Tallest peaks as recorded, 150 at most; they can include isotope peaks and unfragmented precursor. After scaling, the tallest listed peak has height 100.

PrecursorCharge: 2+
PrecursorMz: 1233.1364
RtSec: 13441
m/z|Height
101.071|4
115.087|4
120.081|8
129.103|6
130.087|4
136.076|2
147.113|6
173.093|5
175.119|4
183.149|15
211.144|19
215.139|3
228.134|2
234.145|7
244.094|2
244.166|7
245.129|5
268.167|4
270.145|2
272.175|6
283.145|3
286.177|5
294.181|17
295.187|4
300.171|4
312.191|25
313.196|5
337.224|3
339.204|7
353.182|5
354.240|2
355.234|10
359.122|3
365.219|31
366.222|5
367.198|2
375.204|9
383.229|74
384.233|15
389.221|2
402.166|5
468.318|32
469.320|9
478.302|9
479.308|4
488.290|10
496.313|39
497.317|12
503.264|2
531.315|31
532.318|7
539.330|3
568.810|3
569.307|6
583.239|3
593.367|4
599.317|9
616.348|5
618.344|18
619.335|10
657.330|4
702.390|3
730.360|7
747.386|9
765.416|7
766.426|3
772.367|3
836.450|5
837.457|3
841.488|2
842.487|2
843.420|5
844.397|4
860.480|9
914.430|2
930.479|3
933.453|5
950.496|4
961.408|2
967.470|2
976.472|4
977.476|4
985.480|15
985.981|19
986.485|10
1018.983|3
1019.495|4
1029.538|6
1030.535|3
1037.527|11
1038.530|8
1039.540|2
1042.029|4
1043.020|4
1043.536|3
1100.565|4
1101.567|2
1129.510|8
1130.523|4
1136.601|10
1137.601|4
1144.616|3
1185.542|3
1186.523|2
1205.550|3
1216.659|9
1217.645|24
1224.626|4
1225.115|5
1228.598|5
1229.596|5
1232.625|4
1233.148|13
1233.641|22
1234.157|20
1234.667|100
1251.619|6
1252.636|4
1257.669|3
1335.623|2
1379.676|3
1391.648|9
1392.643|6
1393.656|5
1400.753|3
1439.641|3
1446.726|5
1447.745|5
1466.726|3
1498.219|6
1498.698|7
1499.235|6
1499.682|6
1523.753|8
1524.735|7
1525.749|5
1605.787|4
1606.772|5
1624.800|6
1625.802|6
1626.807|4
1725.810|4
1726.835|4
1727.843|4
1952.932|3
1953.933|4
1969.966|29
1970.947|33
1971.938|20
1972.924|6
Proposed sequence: PLTALPFTTGSQDVSNAFSPSISK 0.99
Chemical formula: C110H173N27O37; Calculated mass: 2464.2486 Da; Species: Homo sapiens; Stretches of unproven order: P1-L2, P20-I22
Marked peaks: y1 (147.113) | y2 (234.145) | y5 (531.315) | y6 (618.344) | y7 (765.416) | y8 (836.450) | y9 (950.496) | y10 (1037.527) | y11 (1136.601) | y12 (1251.619) | y13 (1379.676) | y14 (1466.726) | y15 (1523.753) | y16 (1624.800) | y17 (1725.810) | y19 (1969.966) | y19(2+) (985.480) | y20(2+) (1042.029) | b2 (211.144) | b3 (312.191) | b4 (383.229) | b5 (496.313) | b6 (593.367) | b8 (841.488) | y1-H2O (129.103) | y1-NH3 (130.087) | y16-H2O (1606.772) | y19-NH3 (1952.932) | y19-H2O(2+) (976.472) | b3-H2O (294.181) | b4-H2O (365.219) | b5-H2O (478.302) | a2 (183.149) | a4 (355.234) | a5 (468.318) | prec-NH3(2+) (1224.626) | int TA (173.093) | int LT (215.139) | int QD (244.094) | int PF (245.129) | int LTA-H2O (268.167) | int LTA (286.177) | immonium Q (101.071) | immonium F (120.081) | b3-H2O+i (295.187) | b3+i (313.196) | b4-H2O+i (366.222) | b4+i (384.233) | a5+i (469.320) | b5-H2O+i (479.308) | b5+i (497.317) | y5+i (532.318) | y8+i (837.457) | y19(2+)+i (985.981) | y19(2+)+2i (986.485) | y10+i (1038.530) | y10+2i (1039.540) | y11+i (1137.601) | y16+i (1625.802) | y16+2i (1626.807) | y19-NH3+i (1953.933)

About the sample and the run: Species: Homo sapiens. The sample: material: cell line; strain: A2780CP70. Digestion: trypsin. Precursor fragmentation: HCD.